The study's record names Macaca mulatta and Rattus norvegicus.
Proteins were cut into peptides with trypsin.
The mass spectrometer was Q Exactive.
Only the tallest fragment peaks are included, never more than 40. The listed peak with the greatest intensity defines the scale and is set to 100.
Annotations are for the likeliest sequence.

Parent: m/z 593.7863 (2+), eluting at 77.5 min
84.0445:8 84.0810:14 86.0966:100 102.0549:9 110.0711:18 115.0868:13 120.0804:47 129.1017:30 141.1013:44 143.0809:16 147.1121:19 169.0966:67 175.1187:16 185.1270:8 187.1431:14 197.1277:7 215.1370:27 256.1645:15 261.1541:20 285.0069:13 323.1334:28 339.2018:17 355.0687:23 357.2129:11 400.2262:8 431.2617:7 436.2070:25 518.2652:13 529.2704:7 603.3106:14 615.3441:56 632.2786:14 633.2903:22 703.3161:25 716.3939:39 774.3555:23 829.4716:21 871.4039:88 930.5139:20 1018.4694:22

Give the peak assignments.
175.1187	y1
400.2262	y4
529.2704	y5
632.2786	y6
703.3161	y7
774.3555	y8
871.4039	y9
436.2070	y9²⁺
1018.4694	y10
169.0966	b2
141.1013	a2
84.0445	imm(E-H2O)
102.0549	imm(E)
120.0804	imm(F)

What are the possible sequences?
1. APFPAACEAPGR - secure, 99%